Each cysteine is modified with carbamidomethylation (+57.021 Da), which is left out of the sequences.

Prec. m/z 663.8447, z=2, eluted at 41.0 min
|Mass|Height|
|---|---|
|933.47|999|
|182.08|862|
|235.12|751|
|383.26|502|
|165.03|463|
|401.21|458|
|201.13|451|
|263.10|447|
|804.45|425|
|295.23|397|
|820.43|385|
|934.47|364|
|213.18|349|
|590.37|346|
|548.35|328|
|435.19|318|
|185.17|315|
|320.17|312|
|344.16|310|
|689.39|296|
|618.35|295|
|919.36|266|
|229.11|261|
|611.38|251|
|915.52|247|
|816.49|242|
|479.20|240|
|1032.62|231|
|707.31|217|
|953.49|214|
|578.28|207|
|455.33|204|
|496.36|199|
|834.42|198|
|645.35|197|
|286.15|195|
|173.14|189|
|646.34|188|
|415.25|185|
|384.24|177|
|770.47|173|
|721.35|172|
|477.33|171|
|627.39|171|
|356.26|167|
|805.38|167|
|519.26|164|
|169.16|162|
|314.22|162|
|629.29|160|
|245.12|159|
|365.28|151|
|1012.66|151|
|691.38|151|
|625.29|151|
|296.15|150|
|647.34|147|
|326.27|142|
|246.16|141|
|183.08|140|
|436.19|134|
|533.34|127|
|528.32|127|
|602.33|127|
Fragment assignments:
y1: 182.08
y2: 295.23
b2: 213.18
b3: 326.27
b4: 455.33
b5: 618.35
b6: 689.39
b7: 804.45
b8: 933.47
b9: 1032.62
y6-H2O: 691.38
b8-H2O: 915.52
a2: 185.17
b7 iso1: 805.38
b8 iso1: 934.47
Rank 1: VLLEYADEVIY
Certainty: 0.99
Molecular formula: C63H95N11O20
Share of listed intensity explained: 32%
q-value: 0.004
Neutral mass: 1325.675 Da
Order taken from the database: V1-L2

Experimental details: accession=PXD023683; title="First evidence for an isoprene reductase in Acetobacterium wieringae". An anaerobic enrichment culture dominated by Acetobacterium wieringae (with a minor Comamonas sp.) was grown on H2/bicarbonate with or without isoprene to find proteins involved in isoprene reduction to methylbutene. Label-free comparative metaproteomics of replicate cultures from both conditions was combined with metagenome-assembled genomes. Proteolytic enzyme: trypsin. MS/MS on Orbitrap Fusion Lumos, fragmentation by HCD. Fragment masses are of low resolution, good to about 0.5 m/z.